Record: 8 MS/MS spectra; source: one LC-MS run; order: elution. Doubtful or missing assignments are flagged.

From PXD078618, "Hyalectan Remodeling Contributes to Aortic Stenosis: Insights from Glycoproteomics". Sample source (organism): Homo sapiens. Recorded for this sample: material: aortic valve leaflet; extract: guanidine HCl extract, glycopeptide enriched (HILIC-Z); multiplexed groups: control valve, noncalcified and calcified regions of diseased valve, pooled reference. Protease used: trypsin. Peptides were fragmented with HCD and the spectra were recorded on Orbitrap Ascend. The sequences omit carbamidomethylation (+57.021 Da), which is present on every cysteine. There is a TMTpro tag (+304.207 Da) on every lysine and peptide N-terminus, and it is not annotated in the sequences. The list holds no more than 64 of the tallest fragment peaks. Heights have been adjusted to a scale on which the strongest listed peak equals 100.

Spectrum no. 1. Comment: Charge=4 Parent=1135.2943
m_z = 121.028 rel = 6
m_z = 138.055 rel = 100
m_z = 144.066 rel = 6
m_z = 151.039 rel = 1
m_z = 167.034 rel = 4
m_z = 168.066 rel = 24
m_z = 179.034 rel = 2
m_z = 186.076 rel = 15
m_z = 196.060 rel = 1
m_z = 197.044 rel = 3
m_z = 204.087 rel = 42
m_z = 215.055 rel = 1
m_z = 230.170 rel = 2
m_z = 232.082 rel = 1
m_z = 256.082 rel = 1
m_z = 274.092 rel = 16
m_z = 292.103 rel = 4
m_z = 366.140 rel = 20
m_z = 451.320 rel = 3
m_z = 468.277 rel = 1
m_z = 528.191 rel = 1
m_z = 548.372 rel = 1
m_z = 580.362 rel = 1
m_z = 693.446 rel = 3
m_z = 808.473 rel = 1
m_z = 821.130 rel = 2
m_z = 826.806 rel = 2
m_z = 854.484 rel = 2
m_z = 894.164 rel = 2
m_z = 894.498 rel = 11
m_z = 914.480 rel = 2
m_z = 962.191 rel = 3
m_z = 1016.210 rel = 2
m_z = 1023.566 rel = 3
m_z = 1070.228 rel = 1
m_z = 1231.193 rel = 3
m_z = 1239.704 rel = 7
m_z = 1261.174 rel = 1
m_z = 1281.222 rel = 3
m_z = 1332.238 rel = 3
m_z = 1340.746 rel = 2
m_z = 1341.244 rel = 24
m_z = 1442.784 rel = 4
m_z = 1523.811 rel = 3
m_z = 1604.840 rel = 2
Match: YEQAKNISQDLEK with an N-glycan of about 2060 Da, composition not settled (probable)
Fragment ions: 138.06 -> oxonium HexNAc fragment, 144.07 -> oxonium HexNAc fragment, 168.07 -> oxonium HexNAc-2H2O, 186.08 -> oxonium HexNAc-H2O, 204.09 -> oxonium HexNAc, 274.09 -> oxonium NeuAc-H2O, 292.10 -> oxonium NeuAc, 366.14 -> oxonium HexHexNAc, 451.32 -> y1, 468.28 -> b1, 528.19 -> oxonium Hex2HexNAc, 580.36 -> y2, 693.45 -> y3, 808.47 -> y4, 826.81 -> Y0^3, 894.50 -> Y1^3, 962.19 -> Y2^3, 1016.21 -> Y3^3, 1023.57 -> y6, 1070.23 -> Y4^3, 1239.70 -> Y0^2, 1341.24 -> Y1^2, 1442.78 -> Y2^2, 1523.81 -> Y3^2, 1604.84 -> Y4^2

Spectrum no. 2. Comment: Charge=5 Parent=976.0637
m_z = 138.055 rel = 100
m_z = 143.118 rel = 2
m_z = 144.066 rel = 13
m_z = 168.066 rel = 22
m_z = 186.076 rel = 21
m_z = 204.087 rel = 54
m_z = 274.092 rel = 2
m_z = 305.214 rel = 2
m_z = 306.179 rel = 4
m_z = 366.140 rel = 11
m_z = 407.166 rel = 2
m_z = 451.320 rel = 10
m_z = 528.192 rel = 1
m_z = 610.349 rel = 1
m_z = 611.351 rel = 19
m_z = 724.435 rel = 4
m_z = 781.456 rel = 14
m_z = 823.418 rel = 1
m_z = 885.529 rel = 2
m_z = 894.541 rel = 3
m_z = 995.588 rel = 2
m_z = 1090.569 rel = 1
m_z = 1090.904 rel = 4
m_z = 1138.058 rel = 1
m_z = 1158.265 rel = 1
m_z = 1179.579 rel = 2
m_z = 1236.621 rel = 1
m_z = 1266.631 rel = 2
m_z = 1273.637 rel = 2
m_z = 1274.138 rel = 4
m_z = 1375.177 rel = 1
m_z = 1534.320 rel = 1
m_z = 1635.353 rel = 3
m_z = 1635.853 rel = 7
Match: RLNLTHCQDINECLTLGLCK, glycosylated (about 1810 Da of glycan, composition uncertain) (probable)
Fragment ions: 138.06 -> oxonium HexNAc fragment, 144.07 -> oxonium HexNAc fragment, 168.07 -> oxonium HexNAc-2H2O, 186.08 -> oxonium HexNAc-H2O, 204.09 -> oxonium HexNAc, 305.21 -> tag ion, 306.18 -> y2^2, 366.14 -> oxonium HexHexNAc, 451.32 -> y1, 528.19 -> oxonium Hex2HexNAc, 611.35 -> y2, 724.44 -> y3, 781.46 -> y4, 894.54 -> y5, 995.59 -> y6, 1090.57 -> Y1^3, 1090.90 -> Y1^3 M+1, 1158.27 -> Y2^3, 1635.35 -> Y1^2, 1635.85 -> Y1^2 M+1

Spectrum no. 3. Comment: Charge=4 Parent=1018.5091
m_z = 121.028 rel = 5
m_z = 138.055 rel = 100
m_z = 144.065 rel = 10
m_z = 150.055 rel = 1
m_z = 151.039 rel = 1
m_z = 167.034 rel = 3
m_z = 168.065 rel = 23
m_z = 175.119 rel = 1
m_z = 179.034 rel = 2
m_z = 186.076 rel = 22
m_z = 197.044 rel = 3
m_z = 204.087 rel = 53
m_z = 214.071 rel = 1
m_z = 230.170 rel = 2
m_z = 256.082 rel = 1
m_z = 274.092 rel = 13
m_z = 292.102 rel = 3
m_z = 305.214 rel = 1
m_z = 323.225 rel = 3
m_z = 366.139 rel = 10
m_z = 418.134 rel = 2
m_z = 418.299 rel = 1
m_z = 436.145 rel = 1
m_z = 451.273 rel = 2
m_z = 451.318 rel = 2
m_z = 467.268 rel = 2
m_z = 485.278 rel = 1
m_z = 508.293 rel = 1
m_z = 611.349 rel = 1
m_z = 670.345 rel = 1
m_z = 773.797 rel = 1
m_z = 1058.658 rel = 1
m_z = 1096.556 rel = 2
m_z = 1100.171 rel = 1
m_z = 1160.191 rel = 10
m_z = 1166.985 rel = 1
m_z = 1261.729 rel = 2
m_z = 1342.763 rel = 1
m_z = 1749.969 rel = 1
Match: KN[Glycan:HexNAc5Hex4NeuAc1]VTLILDCK (probable)
Fragment ions: 138.06 -> oxonium HexNAc fragment, 144.07 -> oxonium HexNAc fragment, 168.07 -> oxonium HexNAc-2H2O, 186.08 -> oxonium HexNAc-H2O, 204.09 -> oxonium HexNAc, 274.09 -> oxonium NeuAc-H2O, 292.10 -> oxonium NeuAc, 305.21 -> tag ion, 366.14 -> oxonium HexHexNAc, 451.32 -> y1, 611.35 -> y2, 773.80 -> Y1^3, 1058.66 -> Y0^2, 1160.19 -> Y1^2, 1261.73 -> Y2^2, 1342.76 -> Y3^2

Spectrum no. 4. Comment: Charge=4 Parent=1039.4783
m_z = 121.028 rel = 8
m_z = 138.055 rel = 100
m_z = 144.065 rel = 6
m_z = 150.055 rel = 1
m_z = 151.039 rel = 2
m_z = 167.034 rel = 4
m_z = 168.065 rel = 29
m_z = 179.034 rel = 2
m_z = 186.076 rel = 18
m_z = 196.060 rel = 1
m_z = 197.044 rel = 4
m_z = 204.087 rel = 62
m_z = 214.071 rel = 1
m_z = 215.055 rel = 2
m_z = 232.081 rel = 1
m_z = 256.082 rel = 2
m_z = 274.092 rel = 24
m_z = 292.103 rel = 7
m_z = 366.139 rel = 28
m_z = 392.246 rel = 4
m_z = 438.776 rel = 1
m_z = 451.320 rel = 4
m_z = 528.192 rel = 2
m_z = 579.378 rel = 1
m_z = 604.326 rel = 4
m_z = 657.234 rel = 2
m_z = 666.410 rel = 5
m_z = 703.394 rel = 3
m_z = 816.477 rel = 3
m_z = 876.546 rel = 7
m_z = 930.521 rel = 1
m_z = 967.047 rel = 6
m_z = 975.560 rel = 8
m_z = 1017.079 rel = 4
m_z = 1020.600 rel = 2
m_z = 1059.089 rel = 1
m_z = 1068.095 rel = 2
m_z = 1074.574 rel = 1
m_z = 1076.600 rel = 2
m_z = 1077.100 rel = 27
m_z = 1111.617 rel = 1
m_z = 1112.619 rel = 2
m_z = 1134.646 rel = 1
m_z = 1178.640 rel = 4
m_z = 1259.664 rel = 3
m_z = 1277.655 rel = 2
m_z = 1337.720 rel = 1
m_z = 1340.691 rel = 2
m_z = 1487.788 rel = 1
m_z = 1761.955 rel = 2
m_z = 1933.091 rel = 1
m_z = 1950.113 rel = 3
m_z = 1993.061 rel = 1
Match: SPDVIN[Glycan:HexNAc4Hex5NeuAc2]GSPISQK (probable)
Fragment ions: 138.06 -> oxonium HexNAc fragment, 144.07 -> oxonium HexNAc fragment, 168.07 -> oxonium HexNAc-2H2O, 186.08 -> oxonium HexNAc-H2O, 204.09 -> oxonium HexNAc, 274.09 -> oxonium NeuAc-H2O, 292.10 -> oxonium NeuAc, 366.14 -> oxonium HexHexNAc, 392.25 -> b1, 438.78 -> y5^2, 451.32 -> y1, 528.19 -> oxonium Hex2HexNAc, 579.38 -> y2, 604.33 -> b3, 657.23 -> oxonium HexHexNAcNeuAc, 666.41 -> y3, 703.39 -> b4, 816.48 -> b5, 876.55 -> y5, 930.52 -> b6, 975.56 -> Y0^2, 1020.60 -> y7, 1074.57 -> b8, 1077.10 -> Y1^2, 1134.65 -> y8, 1178.64 -> Y2^2, 1259.66 -> Y3^2, 1340.69 -> Y4^2, 1950.11 -> Y0

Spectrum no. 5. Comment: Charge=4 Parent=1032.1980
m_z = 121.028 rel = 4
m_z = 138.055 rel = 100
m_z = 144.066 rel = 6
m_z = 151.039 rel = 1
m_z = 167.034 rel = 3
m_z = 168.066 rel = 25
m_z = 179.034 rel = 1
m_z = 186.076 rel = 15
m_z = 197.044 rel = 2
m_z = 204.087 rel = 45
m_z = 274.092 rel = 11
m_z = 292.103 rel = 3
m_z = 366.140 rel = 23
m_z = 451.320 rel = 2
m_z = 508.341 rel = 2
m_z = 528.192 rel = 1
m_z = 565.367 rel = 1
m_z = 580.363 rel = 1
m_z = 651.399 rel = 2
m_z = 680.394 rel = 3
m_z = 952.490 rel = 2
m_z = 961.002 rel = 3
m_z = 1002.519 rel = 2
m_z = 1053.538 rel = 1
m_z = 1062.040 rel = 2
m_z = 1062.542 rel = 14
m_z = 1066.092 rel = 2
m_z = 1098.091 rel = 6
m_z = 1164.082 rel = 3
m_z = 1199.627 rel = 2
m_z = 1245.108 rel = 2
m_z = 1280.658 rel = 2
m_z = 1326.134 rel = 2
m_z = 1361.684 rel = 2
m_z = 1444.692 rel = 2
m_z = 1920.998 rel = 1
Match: unknown

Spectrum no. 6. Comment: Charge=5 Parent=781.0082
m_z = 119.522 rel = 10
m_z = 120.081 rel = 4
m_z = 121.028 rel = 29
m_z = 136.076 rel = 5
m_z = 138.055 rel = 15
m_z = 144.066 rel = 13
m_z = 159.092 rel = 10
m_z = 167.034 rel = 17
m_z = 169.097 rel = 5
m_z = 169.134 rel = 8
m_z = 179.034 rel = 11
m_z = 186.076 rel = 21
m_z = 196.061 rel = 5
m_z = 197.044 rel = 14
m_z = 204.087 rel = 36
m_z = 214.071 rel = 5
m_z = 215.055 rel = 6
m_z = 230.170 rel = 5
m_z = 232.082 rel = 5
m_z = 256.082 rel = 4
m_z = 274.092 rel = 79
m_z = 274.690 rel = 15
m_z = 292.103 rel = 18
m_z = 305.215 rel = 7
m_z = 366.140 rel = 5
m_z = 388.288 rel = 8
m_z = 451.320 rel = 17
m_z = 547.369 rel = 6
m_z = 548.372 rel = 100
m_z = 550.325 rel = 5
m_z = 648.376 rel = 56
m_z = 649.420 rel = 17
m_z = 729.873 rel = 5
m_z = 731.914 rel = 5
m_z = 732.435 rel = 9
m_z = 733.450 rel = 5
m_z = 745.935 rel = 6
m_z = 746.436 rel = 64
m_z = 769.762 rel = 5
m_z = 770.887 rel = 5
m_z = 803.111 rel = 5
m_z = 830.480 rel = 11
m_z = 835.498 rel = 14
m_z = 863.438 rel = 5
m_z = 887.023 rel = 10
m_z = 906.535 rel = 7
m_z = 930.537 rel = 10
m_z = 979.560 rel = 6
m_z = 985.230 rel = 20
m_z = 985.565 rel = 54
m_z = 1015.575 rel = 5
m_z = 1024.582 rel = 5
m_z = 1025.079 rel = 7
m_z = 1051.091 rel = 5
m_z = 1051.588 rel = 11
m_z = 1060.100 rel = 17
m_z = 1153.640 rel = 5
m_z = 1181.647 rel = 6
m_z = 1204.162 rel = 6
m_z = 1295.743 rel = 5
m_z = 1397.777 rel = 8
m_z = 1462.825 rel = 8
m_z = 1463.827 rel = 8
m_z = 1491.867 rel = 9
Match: EQTAEKPVPALSSTAWTPK with O-linked sugar of composition HexNAc1Hex1NeuAc2 (+947.323 Da) (unlocalised) (probable)
Fragment ions: 138.06 -> oxonium HexNAc fragment, 144.07 -> oxonium HexNAc fragment, 159.09 -> Imm-W, 169.10 -> internal PA, 186.08 -> oxonium HexNAc-H2O, 204.09 -> oxonium HexNAc, 274.09 -> oxonium NeuAc-H2O, 274.69 -> y2^2, 292.10 -> oxonium NeuAc, 305.22 -> tag ion, 366.14 -> oxonium HexHexNAc, 451.32 -> y1, 548.37 -> y2, 648.38 -> b6^2, 649.42 -> y3, 731.91 -> y11^2, 746.44 -> b8^2, 830.48 -> b10^2, 835.50 -> y4, 863.44 -> b5, 887.02 -> b11^2, 906.54 -> y5, 930.54 -> b12^2, 985.23 -> Y0^3, 985.57 -> Y0^3 M+1, 1015.58 -> b14-18^2, 1024.58 -> b14^2, 1025.08 -> b14^2 M+1, 1051.09 -> b15-18^2, 1051.59 -> b15-17^2, 1060.10 -> b15^2, 1181.65 -> y8, 1295.74 -> b6, 1462.83 -> y11, 1463.83 -> y11 M+1, 1491.87 -> b8

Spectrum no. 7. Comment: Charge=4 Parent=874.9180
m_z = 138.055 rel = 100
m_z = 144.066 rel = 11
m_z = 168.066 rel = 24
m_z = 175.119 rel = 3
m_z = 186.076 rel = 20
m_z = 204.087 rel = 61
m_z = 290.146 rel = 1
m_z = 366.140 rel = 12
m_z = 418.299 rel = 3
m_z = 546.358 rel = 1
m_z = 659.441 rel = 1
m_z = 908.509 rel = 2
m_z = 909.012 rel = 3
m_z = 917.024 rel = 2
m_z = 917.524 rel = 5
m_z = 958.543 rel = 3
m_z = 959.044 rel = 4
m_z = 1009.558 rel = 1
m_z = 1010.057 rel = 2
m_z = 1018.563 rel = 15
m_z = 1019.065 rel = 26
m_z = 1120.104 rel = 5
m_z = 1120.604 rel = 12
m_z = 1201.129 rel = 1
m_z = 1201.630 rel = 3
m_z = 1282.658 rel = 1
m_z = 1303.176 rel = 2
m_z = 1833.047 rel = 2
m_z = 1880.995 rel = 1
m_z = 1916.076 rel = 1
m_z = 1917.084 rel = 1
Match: LGALN[Glycan:HexNAc5Hex4]SSLQLLEDR (probable)
Fragment ions: 138.06 -> oxonium HexNAc fragment, 144.07 -> oxonium HexNAc fragment, 168.07 -> oxonium HexNAc-2H2O, 175.12 -> y1, 186.08 -> oxonium HexNAc-H2O, 204.09 -> oxonium HexNAc, 290.15 -> y2, 366.14 -> oxonium HexHexNAc, 418.30 -> b1, 546.36 -> b3, 659.44 -> b4, 917.02 -> Y0^2, 1018.56 -> Y1^2, 1019.07 -> Y1^2 M+1, 1120.10 -> Y2^2, 1120.60 -> Y2^2 M+1, 1201.13 -> Y3^2, 1201.63 -> Y3^2 M+1, 1833.05 -> Y0

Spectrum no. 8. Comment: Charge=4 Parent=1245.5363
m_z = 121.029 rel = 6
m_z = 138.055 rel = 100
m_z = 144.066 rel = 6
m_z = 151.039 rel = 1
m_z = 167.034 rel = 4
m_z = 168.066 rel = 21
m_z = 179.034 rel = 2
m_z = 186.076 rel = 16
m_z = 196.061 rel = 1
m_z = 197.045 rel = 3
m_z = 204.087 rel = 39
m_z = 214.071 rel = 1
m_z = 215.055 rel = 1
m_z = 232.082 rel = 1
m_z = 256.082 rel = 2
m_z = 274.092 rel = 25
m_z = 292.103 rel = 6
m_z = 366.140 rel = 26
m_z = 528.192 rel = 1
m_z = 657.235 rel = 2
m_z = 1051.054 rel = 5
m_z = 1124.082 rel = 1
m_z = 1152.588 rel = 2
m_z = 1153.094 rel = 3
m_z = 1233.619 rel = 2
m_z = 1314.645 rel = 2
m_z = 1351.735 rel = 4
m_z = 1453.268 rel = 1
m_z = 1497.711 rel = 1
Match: unknown